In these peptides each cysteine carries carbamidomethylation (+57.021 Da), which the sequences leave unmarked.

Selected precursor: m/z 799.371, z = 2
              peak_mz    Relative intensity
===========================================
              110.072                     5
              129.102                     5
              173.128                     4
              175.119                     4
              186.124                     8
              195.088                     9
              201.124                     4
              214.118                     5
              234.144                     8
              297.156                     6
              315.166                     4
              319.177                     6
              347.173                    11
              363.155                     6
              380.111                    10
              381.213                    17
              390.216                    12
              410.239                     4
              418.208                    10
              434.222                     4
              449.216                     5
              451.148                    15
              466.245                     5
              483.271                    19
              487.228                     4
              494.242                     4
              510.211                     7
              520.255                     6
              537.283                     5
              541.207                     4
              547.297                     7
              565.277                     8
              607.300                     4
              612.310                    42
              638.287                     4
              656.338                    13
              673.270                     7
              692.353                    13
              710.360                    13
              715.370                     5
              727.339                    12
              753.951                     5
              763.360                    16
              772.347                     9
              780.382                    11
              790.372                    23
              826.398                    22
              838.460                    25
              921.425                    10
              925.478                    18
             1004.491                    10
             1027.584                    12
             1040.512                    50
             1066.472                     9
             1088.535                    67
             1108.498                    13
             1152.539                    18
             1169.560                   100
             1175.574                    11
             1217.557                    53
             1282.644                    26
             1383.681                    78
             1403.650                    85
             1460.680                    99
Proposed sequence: HGWEYVVDEPNPR (near certain)
Calculated monoisotopic mass: 1596.7321 Da
Intensity explained: 44%
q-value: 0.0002
Neutral mass: 1596.727 Da
Order not shown by the fragments: P10-P12
Labelled peaks: 1460.680 y12, 1403.650 y11, 1088.535 y9, 1217.557 y10, 612.310 y5, 790.372 prec-H2O²⁺, 826.398 y7, 483.271 y4, 925.478 y8, 727.339 y6, 772.347 b6, 195.088 b2, 673.270 b5, 510.211 b4, 363.155 b3-H2O, 110.072 immonium H, 466.245 y4-NH3, 175.119 y1

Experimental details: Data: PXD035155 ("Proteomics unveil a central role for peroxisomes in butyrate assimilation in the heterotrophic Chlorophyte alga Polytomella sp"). Species of origin: Polytomella sp. SAG 198.80. Proteins were proteolysed with trypsin. Mass spectrometer: Q Exactive HF.